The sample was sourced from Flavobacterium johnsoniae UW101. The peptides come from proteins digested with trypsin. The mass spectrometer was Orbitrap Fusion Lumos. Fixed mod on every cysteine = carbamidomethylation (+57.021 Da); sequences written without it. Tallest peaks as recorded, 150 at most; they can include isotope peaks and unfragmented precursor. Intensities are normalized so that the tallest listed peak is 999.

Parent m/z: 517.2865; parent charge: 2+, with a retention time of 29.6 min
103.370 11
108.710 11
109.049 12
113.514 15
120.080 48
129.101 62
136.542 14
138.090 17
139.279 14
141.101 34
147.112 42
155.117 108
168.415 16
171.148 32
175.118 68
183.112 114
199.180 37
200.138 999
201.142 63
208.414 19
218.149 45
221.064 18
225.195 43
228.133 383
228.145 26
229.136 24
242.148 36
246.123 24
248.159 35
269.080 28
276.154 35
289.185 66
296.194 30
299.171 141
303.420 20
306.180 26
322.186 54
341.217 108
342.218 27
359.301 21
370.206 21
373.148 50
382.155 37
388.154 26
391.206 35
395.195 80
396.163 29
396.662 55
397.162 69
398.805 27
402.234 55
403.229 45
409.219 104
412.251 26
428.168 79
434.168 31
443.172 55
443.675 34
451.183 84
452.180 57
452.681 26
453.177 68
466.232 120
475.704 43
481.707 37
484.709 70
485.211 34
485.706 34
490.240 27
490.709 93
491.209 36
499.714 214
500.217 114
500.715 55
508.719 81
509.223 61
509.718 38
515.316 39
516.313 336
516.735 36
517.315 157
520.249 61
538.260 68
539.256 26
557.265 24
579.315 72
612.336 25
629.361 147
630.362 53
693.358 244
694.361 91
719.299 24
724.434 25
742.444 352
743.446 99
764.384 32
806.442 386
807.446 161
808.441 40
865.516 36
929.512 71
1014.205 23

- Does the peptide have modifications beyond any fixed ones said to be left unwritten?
  Yes, modified as follows: oxidation on M7.

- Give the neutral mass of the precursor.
  1032.558 Da, i.e. (m/z − 1.00728) × 2.

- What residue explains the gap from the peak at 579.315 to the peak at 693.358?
  The separation is 114.043, consistent with asparagine (N) at residue mass 114.043.

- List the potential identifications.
  NIINLAM(ox)TK
Estimated probability: 99%

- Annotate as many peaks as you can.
  129.101 = y1-H2O, 147.112 = y1, 200.138 = a2, 201.142 = a2 M+1, 228.133 = b2, 229.136 = b2 M+1, 248.159 = y2, 299.171 = int NLA, 341.217 = b3, 342.218 = b3 M+1, 395.195 = y3, 402.234 = y4-CH4SO, 412.251 = int INLA, 466.232 = y4, 515.316 = y5-CH4SO, 579.315 = y5, 629.361 = y6-CH4SO, 630.362 = y6-CH4SO M+1, 693.358 = y6, 694.361 = y6 M+1, 742.444 = y7-CH4SO, 743.446 = y7-CH4SO M+1, 806.442 = y7, 807.446 = y7 M+1

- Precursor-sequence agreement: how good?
  The mass error is -5.1 ppm, as the calculated m/z is 517.2892.

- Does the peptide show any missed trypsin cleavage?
  Missed cleavages: none.

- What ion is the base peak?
  The peak at m/z 200.138 belongs to a2, i.e. the first 2 residues (NI), charge 1+, minus CO.

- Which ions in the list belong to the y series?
  y1, y2, y3, y4, y5, y6 and y7.